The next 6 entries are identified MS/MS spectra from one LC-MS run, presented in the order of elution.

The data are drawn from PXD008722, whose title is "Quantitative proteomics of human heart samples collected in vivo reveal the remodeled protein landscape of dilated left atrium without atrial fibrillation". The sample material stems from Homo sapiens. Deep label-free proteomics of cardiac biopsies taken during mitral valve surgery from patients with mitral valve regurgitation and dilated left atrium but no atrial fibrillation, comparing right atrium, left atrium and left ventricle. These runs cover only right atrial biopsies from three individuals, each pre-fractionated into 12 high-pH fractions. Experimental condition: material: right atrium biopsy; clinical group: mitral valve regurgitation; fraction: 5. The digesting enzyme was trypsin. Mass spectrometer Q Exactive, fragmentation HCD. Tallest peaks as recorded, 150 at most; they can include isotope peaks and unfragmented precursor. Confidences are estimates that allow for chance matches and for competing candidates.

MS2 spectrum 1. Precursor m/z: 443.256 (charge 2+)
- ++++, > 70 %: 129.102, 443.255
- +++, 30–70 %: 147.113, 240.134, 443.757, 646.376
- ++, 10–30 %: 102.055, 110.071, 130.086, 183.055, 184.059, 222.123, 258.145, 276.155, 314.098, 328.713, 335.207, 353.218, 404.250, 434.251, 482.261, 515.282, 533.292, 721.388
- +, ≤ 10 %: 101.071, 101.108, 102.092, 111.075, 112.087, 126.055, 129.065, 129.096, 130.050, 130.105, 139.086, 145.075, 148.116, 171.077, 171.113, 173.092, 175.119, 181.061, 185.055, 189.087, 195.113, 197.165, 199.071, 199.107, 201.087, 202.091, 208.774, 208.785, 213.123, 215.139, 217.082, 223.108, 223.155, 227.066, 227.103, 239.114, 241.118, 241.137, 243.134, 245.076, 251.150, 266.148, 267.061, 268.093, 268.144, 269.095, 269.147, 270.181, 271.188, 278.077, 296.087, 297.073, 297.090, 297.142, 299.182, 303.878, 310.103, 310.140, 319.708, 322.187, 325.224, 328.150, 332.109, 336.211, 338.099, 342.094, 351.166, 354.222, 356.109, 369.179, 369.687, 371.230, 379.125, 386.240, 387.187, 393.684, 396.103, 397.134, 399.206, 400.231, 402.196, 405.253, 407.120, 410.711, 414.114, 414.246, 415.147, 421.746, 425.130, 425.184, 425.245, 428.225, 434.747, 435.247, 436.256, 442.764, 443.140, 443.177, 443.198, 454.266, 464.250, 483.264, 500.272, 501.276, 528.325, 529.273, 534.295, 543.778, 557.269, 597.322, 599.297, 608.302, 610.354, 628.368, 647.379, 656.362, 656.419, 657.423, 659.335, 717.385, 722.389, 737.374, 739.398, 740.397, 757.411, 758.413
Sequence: [Gln->pyro-Glu]-QKLEKEK, 0.99
Chemical formula: C39H68N10O13; Explained intensity: 63%; Backbone bonds with an ion: 5 of 6; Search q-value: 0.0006
Peak labels: imm. Q = 101.071, imm. K = 101.108, imm. E = 102.055, y1-H2O = 129.102, y1-NH3 = 130.086, y1-H2O M+1 = 130.105, y1 = 147.113, y1 M+1 = 148.116, int LE-CO = 215.139, b2-H2O = 222.123, b2-NH3 = 223.108, b2 = 240.134, b2 M+1 = 241.137, int LE = 243.134, y2-H2O = 258.145, y2 = 276.155, a3 = 325.224, b3-H2O = 335.207, b3-H2O M+1 = 336.211, b3 = 353.218, b3 M+1 = 354.222, int EKE-H2O = 369.179, int KLE = 371.230, y3-H2O = 386.240, int EKE = 387.187, y3 = 404.250, y3 M+1 = 405.253, p-H2O^2 = 434.251, p^2 = 443.255, p^2 M+1 = 443.757, a4 = 454.266, b4-H2O = 464.250, b4 = 482.261, b4 M+1 = 483.264, int LEKE = 500.272, int LEKE M+1 = 501.276, y4-H2O = 515.282, y4 = 533.292, y4 M+1 = 534.295, b5 = 610.354, y5-H2O = 628.368, y5 = 646.376, y5 M+1 = 647.379, b6-H2O = 721.388, b6-H2O M+1 = 722.389, b6 = 739.398, b6 M+1 = 740.397

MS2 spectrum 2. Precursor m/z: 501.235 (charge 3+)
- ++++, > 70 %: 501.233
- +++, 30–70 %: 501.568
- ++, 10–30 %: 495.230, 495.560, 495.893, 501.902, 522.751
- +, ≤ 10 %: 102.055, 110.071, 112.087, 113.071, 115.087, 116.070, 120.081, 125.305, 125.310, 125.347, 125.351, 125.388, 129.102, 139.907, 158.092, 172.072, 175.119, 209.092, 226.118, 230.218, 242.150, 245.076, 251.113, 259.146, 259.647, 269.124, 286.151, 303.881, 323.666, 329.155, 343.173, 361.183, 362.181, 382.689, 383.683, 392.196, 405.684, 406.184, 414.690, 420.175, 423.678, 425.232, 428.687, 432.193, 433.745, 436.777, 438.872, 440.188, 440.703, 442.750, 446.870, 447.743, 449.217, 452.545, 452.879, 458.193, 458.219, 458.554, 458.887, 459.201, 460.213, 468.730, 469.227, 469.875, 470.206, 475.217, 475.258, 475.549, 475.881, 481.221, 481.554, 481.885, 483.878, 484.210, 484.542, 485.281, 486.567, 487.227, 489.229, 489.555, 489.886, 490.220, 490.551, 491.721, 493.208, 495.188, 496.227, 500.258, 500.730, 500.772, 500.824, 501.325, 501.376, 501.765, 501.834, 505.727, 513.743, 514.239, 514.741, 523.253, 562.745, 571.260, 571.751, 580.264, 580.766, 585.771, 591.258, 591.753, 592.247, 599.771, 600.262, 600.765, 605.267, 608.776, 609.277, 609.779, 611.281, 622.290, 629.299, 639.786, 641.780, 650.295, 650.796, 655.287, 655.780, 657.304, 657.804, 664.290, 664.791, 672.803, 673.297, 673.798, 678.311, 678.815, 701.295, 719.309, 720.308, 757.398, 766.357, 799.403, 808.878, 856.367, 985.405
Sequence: ERGDFNHERGER, 0.99
Chemical formula: C60H92N24O22; Explained intensity: 78%; Backbone bonds with an ion: 11 of 11; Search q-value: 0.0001; Protein match: Sodium/potassium-transporting ATPase subunit beta-1 (ATP1B1, P05026)
Peak labels: a1 = 102.055, imm. H = 110.071, imm. R-NH3 = 112.087, imm. F = 120.081, y1-NH3 = 158.092, y1 = 175.119, y4^2 = 259.146, y4^2 M+1 = 259.647, b2-NH3 = 269.124, b2 = 286.151, y5^2 = 323.666, int RGD = 329.155, b3 = 343.173, y3 = 361.183, y6-NH3^2 = 383.683, y6^2 = 392.196, y10^3 = 406.184, b7-NH3^2 = 420.175, b7^2 = 428.687, b4-H2O = 440.188, y7-NH3^2 = 440.703, y7^2 = 449.217, y11^3 = 458.219, y11^3 M+1 = 458.554, y11^3 M+2 = 458.887, b8^2 = 493.208, p-H2O^3 = 495.230, p-NH3^3 = 495.560, p-NH3^3 M+1 = 495.893, p-NH3^3 M+2 = 496.227, p^3 = 501.233, p^3 M+1 = 501.568, p^3 M+2 = 501.902, y8-H2O^2 = 513.743, y8-NH3^2 = 514.239, y8-NH3^2 M+1 = 514.741, y8^2 = 522.751, y8^2 M+1 = 523.253, b9-NH3^2 = 562.745, b9^2 = 571.260, y9-NH3^2 = 571.751, y9^2 = 580.264, y9^2 M+1 = 580.766, b10-NH3^2 = 591.258, b10^2 = 599.771, y10-NH3^2 = 600.262, y10-NH3^2 M+1 = 600.765, b5 = 605.267, y10^2 = 608.776, y10^2 M+1 = 609.277, y10^2 M+2 = 609.779, y5-NH3 = 629.299, b11-H2O^2 = 655.287, b11-NH3^2 = 655.780, b11^2 = 664.290, b11^2 M+1 = 664.791, y11-NH3^2 = 678.311, y11-NH3^2 M+1 = 678.815, b6-H2O = 701.295, b6 = 719.309, b6 M+1 = 720.308, y6-NH3 = 766.357, b7 = 856.367, b8 = 985.405

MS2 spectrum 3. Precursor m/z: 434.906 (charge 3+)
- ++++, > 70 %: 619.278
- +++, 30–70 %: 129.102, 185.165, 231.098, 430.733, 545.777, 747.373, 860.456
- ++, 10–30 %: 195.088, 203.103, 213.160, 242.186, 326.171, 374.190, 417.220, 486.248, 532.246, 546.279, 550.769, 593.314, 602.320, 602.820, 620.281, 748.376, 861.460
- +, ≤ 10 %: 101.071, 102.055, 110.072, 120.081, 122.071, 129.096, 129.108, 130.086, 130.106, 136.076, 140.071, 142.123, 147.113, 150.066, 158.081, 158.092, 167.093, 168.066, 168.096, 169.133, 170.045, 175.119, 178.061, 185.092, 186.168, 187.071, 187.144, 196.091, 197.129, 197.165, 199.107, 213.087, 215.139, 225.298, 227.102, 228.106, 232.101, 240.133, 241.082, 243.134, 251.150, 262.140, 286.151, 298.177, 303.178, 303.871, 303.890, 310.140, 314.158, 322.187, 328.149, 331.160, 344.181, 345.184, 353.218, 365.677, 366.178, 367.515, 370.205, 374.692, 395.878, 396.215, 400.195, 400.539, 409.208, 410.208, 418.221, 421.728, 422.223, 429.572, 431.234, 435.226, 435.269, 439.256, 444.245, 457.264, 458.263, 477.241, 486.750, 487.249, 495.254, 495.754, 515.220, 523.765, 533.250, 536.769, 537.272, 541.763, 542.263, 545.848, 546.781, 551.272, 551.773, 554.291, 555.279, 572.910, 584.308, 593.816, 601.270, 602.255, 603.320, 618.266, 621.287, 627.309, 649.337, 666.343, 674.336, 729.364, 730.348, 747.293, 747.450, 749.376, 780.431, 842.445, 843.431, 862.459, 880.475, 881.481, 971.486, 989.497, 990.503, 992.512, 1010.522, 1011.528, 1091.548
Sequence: VLTELKSDNQR, 0.99
Chemical formula: C54H95N17O20; Explained intensity: 79%; Backbone bonds with an ion: 10 of 10; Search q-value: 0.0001; Protein match: Protein phosphatase 1 regulatory subunit 12B (PPP1R12B, O60237)
Peak labels: imm. Q = 101.071, imm. E = 102.055, y1-NH3 = 158.092, y1 = 175.119, a2 = 185.165, a2 M+1 = 186.168, int LT-CO = 187.144, int LT-H2O = 197.129, int TE-CO = 203.103, int TE-H2O = 213.087, b2 = 213.160, int LT = 215.139, int TE = 231.098, int TE M+1 = 232.101, int LK = 242.186, int EL = 243.134, y2-NH3 = 286.151, y2 = 303.178, y5^2 = 310.140, int LTE-H2O = 326.171, int KSD = 331.160, int LTE = 344.181, int LTE M+1 = 345.184, y6-NH3^2 = 365.677, y6-NH3^2 M+1 = 366.178, y6^2 = 374.190, y6^2 M+1 = 374.692, y3-NH3 = 400.195, y3 = 417.220, y3 M+1 = 418.221, y7-H2O^2 = 421.728, y7-NH3^2 = 422.223, y7^2 = 430.733, y7^2 M+1 = 431.234, int LKSD = 444.245, int LTEL = 457.264, int ELKS = 458.263, y8-H2O^2 = 486.248, y8-H2O^2 M+1 = 486.750, y8-H2O^2 M+2 = 487.249, y8^2 = 495.254, y8^2 M+1 = 495.754, y4-NH3 = 515.220, y4 = 532.246, y4 M+1 = 533.250, y9-H2O^2 = 536.769, y9-H2O^2 M+1 = 537.272, y9^2 = 545.777, y9^2 M+1 = 546.279, y9^2 M+2 = 546.781, y10-H2O^2 = 593.314, y10-H2O^2 M+1 = 593.816, y5-H2O = 601.270, y5-NH3 = 602.255, y10^2 = 602.320, y10^2 M+1 = 602.820, y10^2 M+2 = 603.320, y5 = 619.278, y5 M+1 = 620.281, y5 M+2 = 621.287, y6-H2O = 729.364, y6-NH3 = 730.348, y6 = 747.373, y6 M+1 = 748.376, y6 M+2 = 749.376, y7-H2O = 842.445, y7-NH3 = 843.431, y7 = 860.456, y7 M+1 = 861.460, y7 M+2 = 862.459, y8-H2O = 971.486, y8 = 989.497, y8 M+1 = 990.503

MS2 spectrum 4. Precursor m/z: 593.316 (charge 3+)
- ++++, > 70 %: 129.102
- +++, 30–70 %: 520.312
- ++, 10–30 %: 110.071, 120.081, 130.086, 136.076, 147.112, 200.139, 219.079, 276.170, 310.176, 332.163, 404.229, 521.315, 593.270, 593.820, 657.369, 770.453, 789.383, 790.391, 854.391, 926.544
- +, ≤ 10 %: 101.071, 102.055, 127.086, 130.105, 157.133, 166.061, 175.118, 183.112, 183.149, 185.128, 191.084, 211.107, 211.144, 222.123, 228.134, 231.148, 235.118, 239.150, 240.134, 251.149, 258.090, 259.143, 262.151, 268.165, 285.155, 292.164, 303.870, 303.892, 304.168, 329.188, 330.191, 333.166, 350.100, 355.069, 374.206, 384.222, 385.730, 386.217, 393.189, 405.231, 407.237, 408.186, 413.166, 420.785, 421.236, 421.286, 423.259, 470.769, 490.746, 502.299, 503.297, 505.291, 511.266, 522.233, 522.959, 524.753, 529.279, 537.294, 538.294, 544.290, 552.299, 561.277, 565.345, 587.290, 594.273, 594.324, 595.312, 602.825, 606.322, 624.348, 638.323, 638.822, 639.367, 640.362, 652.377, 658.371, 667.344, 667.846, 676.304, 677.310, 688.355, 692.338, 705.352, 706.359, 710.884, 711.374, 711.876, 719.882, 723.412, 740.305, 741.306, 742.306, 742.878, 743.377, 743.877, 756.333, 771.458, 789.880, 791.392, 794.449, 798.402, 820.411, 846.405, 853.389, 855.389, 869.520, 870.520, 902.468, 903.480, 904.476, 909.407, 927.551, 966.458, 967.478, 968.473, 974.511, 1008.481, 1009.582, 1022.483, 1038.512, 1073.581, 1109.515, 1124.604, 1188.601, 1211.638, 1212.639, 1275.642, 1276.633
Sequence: FKQVSDM[Oxidation]GVIHPLYK, 0.99
Chemical formula: C82H128N20O22S; Explained intensity: 51%; Backbone bonds with an ion: 14 of 14; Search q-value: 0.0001; Protein match: Beta-sarcoglycan (SGCB, Q16585)
Peak labels: imm. Q = 101.071, imm. H = 110.071, imm. F = 120.081, y1-H2O = 129.102, y1-NH3 = 130.086, y1-H2O M+1 = 130.105, imm. Y = 136.076, y1 = 147.112, b2-NH3 = 259.143, b2 = 276.170, y2-H2O = 292.164, y2 = 310.176, y5^2 = 329.188, int SDM[Oxidation] = 350.100, int PLY = 374.206, y6^2 = 385.730, b3-H2O = 386.217, b3 = 404.229, b3 M+1 = 405.231, int GVIH = 407.237, y3 = 423.259, y4-H2O = 502.299, b4 = 503.297, y9-CH4SO^2 = 505.291, int HPLY = 511.266, y4 = 520.312, y4 M+1 = 521.315, y9^2 = 537.294, y14^3 = 544.290, y11-CH4SO^2 = 606.322, y11^2 = 638.323, y11^2 M+1 = 638.822, y5 = 657.369, y5 M+1 = 658.371, b6 = 705.352, y13-H2O^2 = 742.878, y13-NH3^2 = 743.377, y13-NH3^2 M+1 = 743.877, y6 = 770.453, y6 M+1 = 771.458, y7 = 869.520, y7 M+1 = 870.520, b8 = 909.407, y8 = 926.544, y8 M+1 = 927.551, b9 = 1008.481, y9-CH4SO = 1009.582, y9 = 1073.581, y10-CH4SO = 1124.604, y10 = 1188.601, y11-CH4SO = 1211.638, y11-CH4SO M+1 = 1212.639, y11 = 1275.642
Likely also present: M[Oxidation]ALLM[Oxidation]AEMSR (2+), giving y1 = 175.118, b2 = 219.079, y2 = 262.151, b3 = 332.163, y3 = 393.189, y4 = 522.233, y5 = 593.270, y6 = 740.305, y7 = 853.389

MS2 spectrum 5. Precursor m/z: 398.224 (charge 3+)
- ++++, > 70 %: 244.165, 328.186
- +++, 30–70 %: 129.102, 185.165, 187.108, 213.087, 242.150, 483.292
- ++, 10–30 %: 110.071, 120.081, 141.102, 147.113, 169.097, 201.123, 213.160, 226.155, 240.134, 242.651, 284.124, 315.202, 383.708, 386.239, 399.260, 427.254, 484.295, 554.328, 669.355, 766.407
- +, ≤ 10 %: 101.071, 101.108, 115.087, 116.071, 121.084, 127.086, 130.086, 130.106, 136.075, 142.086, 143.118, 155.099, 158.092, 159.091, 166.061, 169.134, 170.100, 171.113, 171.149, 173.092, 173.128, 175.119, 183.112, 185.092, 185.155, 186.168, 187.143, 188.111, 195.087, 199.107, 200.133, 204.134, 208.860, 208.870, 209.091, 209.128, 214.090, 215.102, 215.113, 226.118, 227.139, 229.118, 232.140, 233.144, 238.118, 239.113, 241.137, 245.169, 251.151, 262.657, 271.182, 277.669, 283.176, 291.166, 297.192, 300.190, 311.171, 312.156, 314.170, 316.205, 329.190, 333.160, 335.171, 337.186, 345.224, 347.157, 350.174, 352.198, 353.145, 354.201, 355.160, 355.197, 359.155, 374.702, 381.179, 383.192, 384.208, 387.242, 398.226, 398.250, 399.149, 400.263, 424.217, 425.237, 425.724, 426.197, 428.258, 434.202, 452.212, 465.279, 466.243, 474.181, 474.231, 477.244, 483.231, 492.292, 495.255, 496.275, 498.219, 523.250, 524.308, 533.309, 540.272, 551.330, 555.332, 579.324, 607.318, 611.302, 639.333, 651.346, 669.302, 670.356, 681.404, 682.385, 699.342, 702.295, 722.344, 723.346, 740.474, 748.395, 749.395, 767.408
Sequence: VIDVPDAPAAPK, 0.99
Chemical formula: C54H89N13O17; Explained intensity: 82%; Backbone bonds with an ion: 10 of 11; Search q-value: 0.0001; Protein match: Myosin-binding protein C, cardiac-type (MYBPC3, Q14896)
Peak labels: imm. K = 101.108, y1-H2O = 129.102, y1-NH3 = 130.086, y1-H2O M+1 = 130.106, int AP-CO = 141.102, y1 = 147.113, int AP = 169.097, int AP M+1 = 170.100, int PD-CO = 185.092, a2 = 185.165, a2 M+1 = 186.168, int DV-CO = 187.108, int DV-CO M+1 = 188.111, int ID-CO = 201.123, int PD = 213.087, b2 = 213.160, int PD M+1 = 214.090, int DV = 215.102, y2-H2O = 226.155, y2-NH3 = 227.139, int ID = 229.118, int APA = 240.134, int APA M+1 = 241.137, y5^2 = 242.150, y5^2 M+1 = 242.651, y2 = 244.165, y2 M+1 = 245.169, y6^2 = 277.669, int PDA = 284.124, y3-H2O = 297.192, a3 = 300.190, int APAA = 311.171, int DVP = 312.156, y3 = 315.202, y3 M+1 = 316.205, b3 = 328.186, b3 M+1 = 329.190, int PAAP = 337.186, int DAPA = 355.160, y8-H2O^2 = 374.702, int PDAP = 381.179, int VPDA = 383.192, y8^2 = 383.708, y8^2 M+1 = 384.208, y4 = 386.239, y4 M+1 = 387.242, p^3 = 398.226, a4 = 399.260, a4 M+1 = 400.263, int IDVP = 425.237, b4 = 427.254, b4 M+1 = 428.258, int PDAPA = 452.212, y5 = 483.292, y5 M+1 = 484.295, int PDAPAA = 523.250, b5 = 524.308, y6 = 554.328, y6 M+1 = 555.332, b6 = 639.333, y7-H2O = 651.346, y7 = 669.355, y7 M+1 = 670.356, y8-H2O = 748.395, y8-H2O M+1 = 749.395, y8 = 766.407, y8 M+1 = 767.408

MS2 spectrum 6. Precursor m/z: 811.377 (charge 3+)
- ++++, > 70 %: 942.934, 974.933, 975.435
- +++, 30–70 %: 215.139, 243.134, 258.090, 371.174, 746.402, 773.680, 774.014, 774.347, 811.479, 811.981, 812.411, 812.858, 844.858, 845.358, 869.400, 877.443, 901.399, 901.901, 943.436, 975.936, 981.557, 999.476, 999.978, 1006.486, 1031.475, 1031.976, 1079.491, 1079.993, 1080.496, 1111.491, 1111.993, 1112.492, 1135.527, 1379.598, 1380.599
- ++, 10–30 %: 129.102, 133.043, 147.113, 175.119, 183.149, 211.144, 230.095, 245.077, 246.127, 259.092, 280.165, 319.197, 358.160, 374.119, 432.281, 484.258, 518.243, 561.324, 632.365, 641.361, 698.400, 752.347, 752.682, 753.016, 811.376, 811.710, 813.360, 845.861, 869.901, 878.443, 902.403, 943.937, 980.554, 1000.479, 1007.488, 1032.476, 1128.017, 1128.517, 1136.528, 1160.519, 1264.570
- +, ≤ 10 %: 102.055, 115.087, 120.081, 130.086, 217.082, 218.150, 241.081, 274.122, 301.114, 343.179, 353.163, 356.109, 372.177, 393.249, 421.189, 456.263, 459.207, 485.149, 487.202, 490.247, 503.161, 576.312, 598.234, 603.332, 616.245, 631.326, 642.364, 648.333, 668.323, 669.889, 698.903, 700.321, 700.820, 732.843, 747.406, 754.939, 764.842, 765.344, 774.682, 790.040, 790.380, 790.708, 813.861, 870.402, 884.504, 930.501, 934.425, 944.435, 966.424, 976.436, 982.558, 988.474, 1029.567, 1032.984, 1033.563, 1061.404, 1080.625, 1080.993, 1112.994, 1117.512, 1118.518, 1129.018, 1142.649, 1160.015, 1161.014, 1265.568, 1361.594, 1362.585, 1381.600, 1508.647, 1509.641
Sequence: LPC[Carbamidomethyl]IFIC[Carbamidomethyl]ENNRYGM[Oxidation]GTSVER, 0.99
Chemical formula: C102H162N30O33S3; Explained intensity: 60%; Backbone bonds with an ion: 10 of 19; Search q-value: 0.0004; Protein match: Pyruvate dehydrogenase E1 component subunit alpha, somatic form, mitochondrial (PDHA1, P08559)
Peak labels: imm. E = 102.055, imm. F = 120.081, imm. C(cam) = 133.043, y1 = 175.119, a2 = 183.149, b2 = 211.144, a3 = 343.179, b3-H2O = 353.163, b3 = 371.174, b3 M+1 = 372.177, int C[Carbamidomethyl]IF = 421.189, a4 = 456.263, b4 = 484.258, int PC[Carbamidomethyl]IF = 518.243, a5 = 603.332, b5 = 631.326, y6 = 648.333, y12-CH4SO^2 = 668.323, y12^2 = 700.321, y12^2 M+1 = 700.820, y13-CH4SO^2 = 732.843, y13^2 = 764.842, y13^2 M+1 = 765.344, y19^3 = 773.680, y19^3 M+1 = 774.014, y19^3 M+2 = 774.347, y19^3 M+3 = 774.682, p-CH4SO^3 = 790.040, p-CH4SO^3 M+1 = 790.380, p-CH4SO^3 M+2 = 790.708, p^3 = 811.376, p^3 M+1 = 811.710, y14-CH4SO^2 = 812.858, y14-CH4SO^2 M+1 = 813.360, y14-CH4SO^2 M+2 = 813.861, y14^2 = 844.858, y14^2 M+1 = 845.358, y14^2 M+2 = 845.861, y15-CH4SO^2 = 869.400, y15-CH4SO^2 M+1 = 869.901, y15-CH4SO^2 M+2 = 870.402, y15^2 = 901.399, y15^2 M+1 = 901.901, y15^2 M+2 = 902.403, y16-CH4SO^2 = 942.934, y16-CH4SO^2 M+1 = 943.436, y16-CH4SO^2 M+2 = 943.937, y16-CH4SO^2 M+3 = 944.435, y16-NH3^2 = 966.424, y16^2 = 974.933, y16^2 M+1 = 975.435, y16^2 M+2 = 975.936, y16^2 M+3 = 976.436, y17-CH4SO^2 = 999.476, y17-CH4SO^2 M+1 = 999.978, y17-CH4SO^2 M+2 = 1000.479, y17^2 = 1031.475, y17^2 M+1 = 1031.976, y17^2 M+2 = 1032.476, y17^2 M+3 = 1032.984, y18-CH4SO^2 = 1079.491, y18-CH4SO^2 M+1 = 1079.993, y18-CH4SO^2 M+2 = 1080.496, y18-CH4SO^2 M+3 = 1080.993, y18^2 = 1111.491, y18^2 M+1 = 1111.993, y18^2 M+2 = 1112.492, y18^2 M+3 = 1112.994, y19-CH4SO^2 = 1128.017, y19-CH4SO^2 M+1 = 1128.517, y19-CH4SO^2 M+2 = 1129.018, y19^2 = 1160.015, y19^2 M+1 = 1160.519, y19^2 M+2 = 1161.014
Likely also present: LEDEEEMNAELTAK (2+), giving y1 = 147.113, y2 = 218.150, b2 = 243.134, y3 = 319.197, b3 = 358.160, y4 = 432.281, b4 = 487.202, y5 = 561.324, b5 = 616.245, y6 = 632.365, y7 = 746.402, y8 = 877.443, y9 = 1006.486, b9 = 1061.404, y10 = 1135.527, y11 = 1264.570, y12 = 1379.598, y13 = 1508.647